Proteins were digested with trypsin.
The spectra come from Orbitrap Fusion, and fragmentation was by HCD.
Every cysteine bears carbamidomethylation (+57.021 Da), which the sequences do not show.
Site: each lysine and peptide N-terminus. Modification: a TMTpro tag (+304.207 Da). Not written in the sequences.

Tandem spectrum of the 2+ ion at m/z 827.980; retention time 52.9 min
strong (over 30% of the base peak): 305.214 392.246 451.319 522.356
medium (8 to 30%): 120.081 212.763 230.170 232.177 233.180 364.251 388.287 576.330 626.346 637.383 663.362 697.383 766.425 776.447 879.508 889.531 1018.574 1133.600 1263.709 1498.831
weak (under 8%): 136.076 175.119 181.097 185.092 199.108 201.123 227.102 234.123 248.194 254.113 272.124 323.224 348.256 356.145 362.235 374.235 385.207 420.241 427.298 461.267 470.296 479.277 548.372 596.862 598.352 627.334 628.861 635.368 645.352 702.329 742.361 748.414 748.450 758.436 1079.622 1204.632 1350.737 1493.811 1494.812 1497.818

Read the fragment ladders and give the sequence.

Precursor m/z 827.980, charge 2+, neutral mass 1653.945 Da.

Start at 19.018 (water plus a proton) and follow the y series from the C-terminus:
y1 451.319: +432.301 = K(+304.21)
y2 522.356: +71.037 = A
y3 637.383: +115.027 = D
y4 766.425: +129.042 = E
y5 879.508: +113.083 = L/I
y7 1079.622: +200.114 = maybe L/I + S, or T + V; order not shown
y9 1263.709: +184.087 = maybe P + S; order not shown
Remainder from the last y ion to MH+: 391.24 = S with the terminal +304.21

Beginning at a proton (1.007), read the b ions from the N-terminus:
b1 392.246: +391.239 = S with the terminal +304.21
b3 576.330: +184.084 = maybe P + S; order not shown
b4 663.362: +87.032 = S
b5 776.447: +113.085 = L/I
b6 889.531: +113.084 = L/I
b7 1018.574: +129.043 = E
b8 1133.600: +115.026 = D
b9 1204.632: +71.032 = A
Subtract the last b ion from the whole peptide (MH+, less water): 432.31 = K(+304.21)

Sequence with mass gaps: S<184.084>SLLEDAK. Leu and Ile weigh the same, so both are written L.

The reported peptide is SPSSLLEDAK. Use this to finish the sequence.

The gap of 184.084 is PS, calculated 184.085.
Whole peptide: calculated 1653.943 Da, measured 1653.945.

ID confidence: 99%
Labelled peaks: {"185.092": "int PS", "201.123": "int SL", "254.113": "int PSS-H2O", "272.124": "int PSS", "305.214": "intact tag", "364.251": "a(1)", "385.207": "int PSSL", "392.246": "b(1)", "451.319": "y(1)", "522.356": "y(2)", "576.330": "b(3)", "627.334": "int PSSLLE", "635.368": "a(4)", "637.383": "y(3)", "645.352": "b(4)-H2O", "663.362": "b(4)", "748.414": "y(4)-H2O", "748.450": "a(5)", "758.436": "b(5)-H2O", "766.425": "y(4)", "776.447": "b(5)", "879.508": "y(5)", "889.531": "b(6)", "1018.574": "b(7)", "1079.622": "y(7)", "1133.600": "b(8)", "1204.632": "b(9)", "1263.709": "y(9)"}